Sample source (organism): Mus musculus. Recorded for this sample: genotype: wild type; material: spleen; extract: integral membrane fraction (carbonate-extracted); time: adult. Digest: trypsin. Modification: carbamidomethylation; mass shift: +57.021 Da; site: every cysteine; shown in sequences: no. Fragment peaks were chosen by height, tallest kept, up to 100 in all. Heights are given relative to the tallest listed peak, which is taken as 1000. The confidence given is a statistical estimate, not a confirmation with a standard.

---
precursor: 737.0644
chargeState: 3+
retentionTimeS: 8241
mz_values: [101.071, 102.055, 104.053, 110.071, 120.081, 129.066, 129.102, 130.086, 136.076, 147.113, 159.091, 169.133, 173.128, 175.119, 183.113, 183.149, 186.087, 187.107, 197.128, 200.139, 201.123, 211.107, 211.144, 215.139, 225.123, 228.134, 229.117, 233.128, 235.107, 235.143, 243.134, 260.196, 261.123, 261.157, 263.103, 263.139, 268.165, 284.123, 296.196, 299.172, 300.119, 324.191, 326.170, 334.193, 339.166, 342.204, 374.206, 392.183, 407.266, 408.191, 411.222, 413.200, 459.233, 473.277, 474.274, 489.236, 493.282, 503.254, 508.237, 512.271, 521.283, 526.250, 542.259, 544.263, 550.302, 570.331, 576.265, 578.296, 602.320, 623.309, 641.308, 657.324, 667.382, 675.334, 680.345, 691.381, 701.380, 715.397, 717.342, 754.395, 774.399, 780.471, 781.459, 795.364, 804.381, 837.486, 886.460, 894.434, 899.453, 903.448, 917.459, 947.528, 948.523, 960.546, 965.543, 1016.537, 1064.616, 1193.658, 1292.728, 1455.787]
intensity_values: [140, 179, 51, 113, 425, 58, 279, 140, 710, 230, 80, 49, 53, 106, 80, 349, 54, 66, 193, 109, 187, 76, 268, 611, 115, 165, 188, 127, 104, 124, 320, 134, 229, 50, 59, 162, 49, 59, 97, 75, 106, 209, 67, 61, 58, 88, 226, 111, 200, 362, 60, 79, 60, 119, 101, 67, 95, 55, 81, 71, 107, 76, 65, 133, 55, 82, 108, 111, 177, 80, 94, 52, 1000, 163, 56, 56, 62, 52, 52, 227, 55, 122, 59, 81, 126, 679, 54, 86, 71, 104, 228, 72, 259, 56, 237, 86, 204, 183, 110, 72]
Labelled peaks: 101.071 Q immonium, 102.055 a1, 120.081 F immonium, 129.102 y1-H2O, 130.086 y1-NH3, 136.076 Y immonium, 147.113 y1, 183.149 int. PI-CO, 186.087 int. QG, 187.107 int. VS, 200.139 int. VQ-CO, 201.123 int. VE-CO, 211.107 int. VE-H2O, 211.144 int. PI, 215.139 a2, 225.123 b2-H2O, 228.134 int. VQ, 229.117 int. VE, 233.128 int. PY-CO, 235.143 int. YV-CO, 243.134 b2, 260.196 y2, 261.123 int. PY, 261.157 int. FI, 263.139 int. YV, 268.165 int. GLP, 299.172 int. QGL, 300.119 int. SDP, 324.191 b3-H2O, 326.170 int. DPI, 334.193 y5(2+), 342.204 b3, 374.206 int. PIY, 392.183 int. YVE, 407.266 y3, 408.191 int. PYF, 411.222 b4-H2O, 413.200 int. SDPI, 473.277 int. PIYV, 489.236 int. DPIY, 526.250 b5-H2O, 544.263 b5, 570.331 y4, 602.320 int. PIYVE, 623.309 b6-H2O, 641.308 b6, 667.382 y5, 754.395 b7, 780.471 y6, 837.486 y7, 899.453 b8-H2O, 917.459 b8, 948.523 y8-NH3, 965.543 y8, 1016.537 b9, 1064.616 y9, 1193.658 y10, 1292.728 y11, 1455.787 y12
Match: EIVSDPIYVEVQGLPYFIK
Confidence in the match: 99%
Formula: C106H161N21O30
Share of listed intensity explained: 78%
Bond coverage: 16 of 18
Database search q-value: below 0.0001
Species: Mus musculus
Observed mass: 2208.171 Da